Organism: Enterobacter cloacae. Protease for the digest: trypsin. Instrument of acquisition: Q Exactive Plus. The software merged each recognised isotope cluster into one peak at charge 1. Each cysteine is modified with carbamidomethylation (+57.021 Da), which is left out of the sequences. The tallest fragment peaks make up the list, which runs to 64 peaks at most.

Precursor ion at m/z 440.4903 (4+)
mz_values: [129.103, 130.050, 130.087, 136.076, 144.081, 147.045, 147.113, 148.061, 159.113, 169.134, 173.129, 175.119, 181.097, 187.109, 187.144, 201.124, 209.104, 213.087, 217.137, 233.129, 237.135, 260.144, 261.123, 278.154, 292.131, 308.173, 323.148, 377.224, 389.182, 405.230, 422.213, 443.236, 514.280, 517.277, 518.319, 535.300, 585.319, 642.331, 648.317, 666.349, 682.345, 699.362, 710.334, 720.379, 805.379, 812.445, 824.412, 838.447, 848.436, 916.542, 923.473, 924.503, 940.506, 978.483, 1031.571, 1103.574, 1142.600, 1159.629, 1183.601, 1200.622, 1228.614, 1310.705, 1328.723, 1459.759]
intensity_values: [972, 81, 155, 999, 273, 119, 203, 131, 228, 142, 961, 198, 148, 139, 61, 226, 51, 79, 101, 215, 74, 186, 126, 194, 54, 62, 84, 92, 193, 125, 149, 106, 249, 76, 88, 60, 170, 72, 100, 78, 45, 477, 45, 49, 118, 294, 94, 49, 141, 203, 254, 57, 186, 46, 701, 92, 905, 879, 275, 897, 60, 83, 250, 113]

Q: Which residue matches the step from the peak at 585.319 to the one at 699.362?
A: The spacing comes out at 114.043. That corresponds to asparagine (N), residue mass 114.043.

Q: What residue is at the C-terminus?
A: It is lysine (K).

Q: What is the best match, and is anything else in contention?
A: VSLMKPYQINAHVMK, confident

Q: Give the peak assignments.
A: 129.103 = y1-H2O, 130.087 = y1-NH3, 136.076 = immonium Y, 147.113 = y1, 159.113 = a2, 187.109 = b2, 260.144 = y2-H2O, 278.154 = y2, 308.173 = internal AHV, 323.148 = internal NAH, 377.224 = y3, 389.182 = internal PYQ, 422.213 = internal NAHV, 514.280 = y4, 517.277 = internal KPYQ, 585.319 = y5, 699.362 = y6, 812.445 = y7, 923.473 = y8-NH3, 940.506 = y8, 1103.574 = y9, 1183.601 = y10-NH3, 1200.622 = y10, 1328.723 = y11, 1459.759 = y12

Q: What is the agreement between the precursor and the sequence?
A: Theoretical m/z = 440.4903, thus error = 0.0 ppm.

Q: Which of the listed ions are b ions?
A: b2.